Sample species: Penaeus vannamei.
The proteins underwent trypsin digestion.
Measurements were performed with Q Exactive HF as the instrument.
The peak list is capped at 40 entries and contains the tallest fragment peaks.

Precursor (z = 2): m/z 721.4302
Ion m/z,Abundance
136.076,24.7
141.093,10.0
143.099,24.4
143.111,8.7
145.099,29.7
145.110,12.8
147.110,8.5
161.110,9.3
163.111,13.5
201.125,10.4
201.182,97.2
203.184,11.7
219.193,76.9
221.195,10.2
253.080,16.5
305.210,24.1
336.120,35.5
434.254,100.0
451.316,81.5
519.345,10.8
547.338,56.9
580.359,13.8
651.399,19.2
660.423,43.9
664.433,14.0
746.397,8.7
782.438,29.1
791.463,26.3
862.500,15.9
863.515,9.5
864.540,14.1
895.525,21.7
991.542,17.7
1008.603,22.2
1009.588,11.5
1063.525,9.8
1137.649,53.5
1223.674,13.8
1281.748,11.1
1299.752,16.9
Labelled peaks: y1+ = 451.316, y2+ = 580.359, y3+ = 651.399, y4+ = 782.438, y5+ = 895.525, y6+ = 1008.603, b1+ = 434.254, b2+ = 547.338, b3+ = 660.423, b4+ = 791.463, b5+ = 862.500, b6+ = 991.542, a2+ = 519.345, cleaved tag = 305.210
Best candidate: [+304.2054]-EIIMAEK[+304.2054] (confidence 99%)
Mods: an iTRAQ 8-plex tag on the N-terminus and an iTRAQ 8-plex tag on K7
Chemical formula: C50[13C]14H112N14[15N]2O18S
Monoisotopic mass: 1440.8472 Da
Precursor mass error: -0.9 ppm
Cleavages seen: 6 of 6
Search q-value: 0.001
Observed mass: 1440.846 Da
Order not shown by the fragments: none